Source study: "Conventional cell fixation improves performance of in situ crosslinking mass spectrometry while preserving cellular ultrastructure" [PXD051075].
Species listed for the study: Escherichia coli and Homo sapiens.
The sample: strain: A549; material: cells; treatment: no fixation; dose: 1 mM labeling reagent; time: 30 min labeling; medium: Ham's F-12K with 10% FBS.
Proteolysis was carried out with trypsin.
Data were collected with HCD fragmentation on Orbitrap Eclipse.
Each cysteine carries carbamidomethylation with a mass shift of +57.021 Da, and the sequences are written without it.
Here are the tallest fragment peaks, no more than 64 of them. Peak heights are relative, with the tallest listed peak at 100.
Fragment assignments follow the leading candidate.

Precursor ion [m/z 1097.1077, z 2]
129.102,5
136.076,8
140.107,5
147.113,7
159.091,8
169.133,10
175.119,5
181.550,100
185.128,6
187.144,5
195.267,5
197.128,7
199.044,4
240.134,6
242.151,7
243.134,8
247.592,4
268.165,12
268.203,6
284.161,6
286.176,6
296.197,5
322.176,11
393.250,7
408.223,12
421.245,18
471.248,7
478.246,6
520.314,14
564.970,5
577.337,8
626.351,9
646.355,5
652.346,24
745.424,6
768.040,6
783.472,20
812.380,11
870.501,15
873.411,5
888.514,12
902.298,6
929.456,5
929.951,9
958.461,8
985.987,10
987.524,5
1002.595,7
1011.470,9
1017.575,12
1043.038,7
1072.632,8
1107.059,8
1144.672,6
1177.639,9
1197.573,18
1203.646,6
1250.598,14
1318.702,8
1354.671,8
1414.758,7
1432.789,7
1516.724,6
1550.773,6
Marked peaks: 147.11 -> y1; 783.47 -> y7; 870.50 -> y8; 1017.58 -> y9; 1203.65 -> y10; 322.18 -> b3; 421.25 -> b4; 520.31 -> b5; 577.34 -> b6; 129.10 -> y1-H2O; 646.36 -> b7-H2O; 745.42 -> b8-H2O; 197.13 -> a2; 393.25 -> a4; 284.16 -> SPV internal; 296.20 -> PVV internal; 159.09 -> W immonium
Likeliest peptide: [Gln->pyro-Glu]-QIPVVGSVLNWFSPVQALQK (prob. 90%)
Formula: C104H161N25O27 | Calculated mass: 2192.1994 Da | Explained intensity: 26% | Taxon: Homo sapiens | Measured neutral mass: 2192.201 Da | Order not fixed by the main ion series: Q1-P3, S7-N10, P14-Q19
Probable co-eluting peptide: AITISSALQAGTVWVNCYGVVSAQCPFGGFK (3+), giving 185.13 -> b2; 286.18 -> b3; 408.22 -> y4; 652.35 -> y6; 812.38 -> y7; 1011.47 -> y9; 1197.57 -> y11; 1516.72 -> y14